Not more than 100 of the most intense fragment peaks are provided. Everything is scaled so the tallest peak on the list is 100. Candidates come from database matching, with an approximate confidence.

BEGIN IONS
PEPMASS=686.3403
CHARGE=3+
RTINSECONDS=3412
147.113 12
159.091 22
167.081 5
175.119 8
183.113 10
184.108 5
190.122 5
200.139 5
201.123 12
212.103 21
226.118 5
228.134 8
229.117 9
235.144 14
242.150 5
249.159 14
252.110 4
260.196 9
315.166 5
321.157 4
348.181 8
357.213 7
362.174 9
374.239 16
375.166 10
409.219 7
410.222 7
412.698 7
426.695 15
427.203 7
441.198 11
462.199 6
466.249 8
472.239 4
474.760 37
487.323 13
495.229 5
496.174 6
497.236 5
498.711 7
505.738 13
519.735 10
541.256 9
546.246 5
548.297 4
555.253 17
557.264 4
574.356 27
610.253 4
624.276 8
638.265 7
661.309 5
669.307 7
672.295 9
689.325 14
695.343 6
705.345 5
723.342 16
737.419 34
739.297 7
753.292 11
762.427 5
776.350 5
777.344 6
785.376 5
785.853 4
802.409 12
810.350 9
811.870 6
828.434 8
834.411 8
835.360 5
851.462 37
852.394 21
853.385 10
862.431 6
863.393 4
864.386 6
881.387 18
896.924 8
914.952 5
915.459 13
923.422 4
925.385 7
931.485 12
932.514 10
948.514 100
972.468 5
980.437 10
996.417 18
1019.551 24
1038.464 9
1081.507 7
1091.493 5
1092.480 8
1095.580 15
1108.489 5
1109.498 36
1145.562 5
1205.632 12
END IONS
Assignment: LDKDNHEWAPNYSLNIK
Confidence in the match: 0.99
PTMs: none
Elemental formula: C92H137N25O29
Monoisotopic mass: 2056.0014 Da
Explained intensity: 59%
Bond coverage: 15 of 16
Organism: Segatella baroniae
Measured neutral mass: 2055.999 Da
Peaks accounted for:
| m/z | ion |
|---|---|
| 147.113 | y1 |
| 159.091 | immonium W |
| 184.108 | internal PN-CO |
| 200.139 | internal LN-CO |
| 201.123 | a2 |
| 212.103 | internal PN |
| 228.134 | internal LN |
| 229.117 | b2 |
| 252.110 | internal NH |
| 260.196 | y2 |
| 315.166 | internal SLN |
| 357.213 | b3 |
| 362.174 | b6 2+ |
| 374.239 | y3 |
| 375.166 | internal PNY |
| 426.695 | b7 2+ |
| 462.199 | internal PNYS |
| 466.249 | y8-NH3 2+ |
| 472.239 | b4 |
| 474.760 | y8 2+ |
| 487.323 | y4 |
| 495.229 | internal KDNH |
| 496.174 | internal DNHE |
| 519.735 | b8 2+ |
| 546.246 | b9-H2O 2+ |
| 555.253 | b9 2+ |
| 574.356 | y5 |
| 689.325 | internal PNYSLN |
| 695.343 | a6 |
| 723.342 | b6 |
| 737.419 | y6 |
| 785.853 | b13 2+ |
| 835.360 | b7-NH3 |
| 851.462 | y7 |
| 914.952 | y15 2+ |
| 931.485 | y8-NH3 |
| 948.514 | y8 |
| 972.468 | y16 2+ |
| 1019.551 | y9 |
| 1038.464 | b8 |
| 1081.507 | a9 |
| 1091.493 | b9-H2O |
| 1092.480 | b9-NH3 |
| 1109.498 | b9 |
| 1205.632 | y10 |

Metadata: The sample derives from Segatella baroniae B14. Conditions of this sample: strain: B14; material: cells; medium: M2-B. Digestion protease: trypsin. Tandem mass spectra were obtained on Q Exactive HF by means of HCD fragmentation.